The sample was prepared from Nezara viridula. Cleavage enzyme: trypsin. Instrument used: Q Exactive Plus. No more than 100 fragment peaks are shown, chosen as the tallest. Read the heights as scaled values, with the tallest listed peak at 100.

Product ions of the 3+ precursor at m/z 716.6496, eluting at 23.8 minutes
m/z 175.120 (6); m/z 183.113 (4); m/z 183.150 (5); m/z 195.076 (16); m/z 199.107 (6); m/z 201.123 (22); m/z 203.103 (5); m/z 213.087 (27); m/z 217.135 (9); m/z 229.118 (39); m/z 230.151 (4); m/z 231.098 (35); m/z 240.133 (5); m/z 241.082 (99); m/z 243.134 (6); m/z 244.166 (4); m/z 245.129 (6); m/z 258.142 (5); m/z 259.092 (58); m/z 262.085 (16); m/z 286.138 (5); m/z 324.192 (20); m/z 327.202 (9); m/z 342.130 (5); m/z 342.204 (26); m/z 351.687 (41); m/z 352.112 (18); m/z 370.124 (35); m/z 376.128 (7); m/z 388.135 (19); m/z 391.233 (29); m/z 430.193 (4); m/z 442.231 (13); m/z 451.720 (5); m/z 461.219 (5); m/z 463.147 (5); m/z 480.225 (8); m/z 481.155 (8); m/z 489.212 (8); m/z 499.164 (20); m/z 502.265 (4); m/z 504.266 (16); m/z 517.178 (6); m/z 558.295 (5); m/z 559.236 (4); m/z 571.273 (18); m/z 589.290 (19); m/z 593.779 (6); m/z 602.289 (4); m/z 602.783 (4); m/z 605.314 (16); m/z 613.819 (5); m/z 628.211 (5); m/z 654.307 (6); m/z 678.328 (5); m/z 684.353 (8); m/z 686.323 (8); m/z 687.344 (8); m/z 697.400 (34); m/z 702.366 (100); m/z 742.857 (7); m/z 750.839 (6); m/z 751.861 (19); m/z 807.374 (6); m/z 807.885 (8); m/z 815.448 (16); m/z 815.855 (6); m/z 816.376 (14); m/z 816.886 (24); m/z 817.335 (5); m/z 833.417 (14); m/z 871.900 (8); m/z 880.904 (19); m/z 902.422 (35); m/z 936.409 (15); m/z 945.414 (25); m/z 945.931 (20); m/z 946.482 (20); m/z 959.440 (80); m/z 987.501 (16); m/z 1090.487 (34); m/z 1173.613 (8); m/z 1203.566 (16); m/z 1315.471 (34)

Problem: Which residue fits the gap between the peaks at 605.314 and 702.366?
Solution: Delta = 97.052; match: proline (P) (residue mass 97.053).

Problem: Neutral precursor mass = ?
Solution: Take the m/z, subtract 1.00728, multiply what remains by 3, and you get 2146.927 Da.

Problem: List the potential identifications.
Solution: EEEEEEEEKGDLPTKDEL (confidence 99%)

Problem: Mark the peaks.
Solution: 199.11: internal PT, 201.12: internal DL-CO, 229.12: internal DL, 230.15: internal TK, 231.10: a2, 241.08: b2-H2O, 243.13: y2-H2O, 259.09: b2, 286.14: internal GDL, 327.20: internal PTK, 351.69: y6++, 370.12: b3-H2O, 388.14: b3, 430.19: internal EKGD, 442.23: internal PTKD, 499.16: b4-H2O, 504.27: y4, 517.18: b4, 558.30: y10++, 571.27: internal PTKDE, 605.31: y5, 613.82: y11-H2O++, 628.21: b5-H2O, 678.33: y12-H2O++, 684.35: y6-H2O, 687.34: y12++, 702.37: y6, 742.86: y13-H2O++, 751.86: y13++, 807.37: y14-H2O++, 815.45: y7, 816.38: y14++, 871.90: y15-H2O++, 880.90: y15++, 936.41: y16-H2O++, 945.41: y16++, 987.50: y9, 1315.47: b11-H2O

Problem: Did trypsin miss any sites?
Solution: Yes; the enzyme missed 2, after K9 and K15.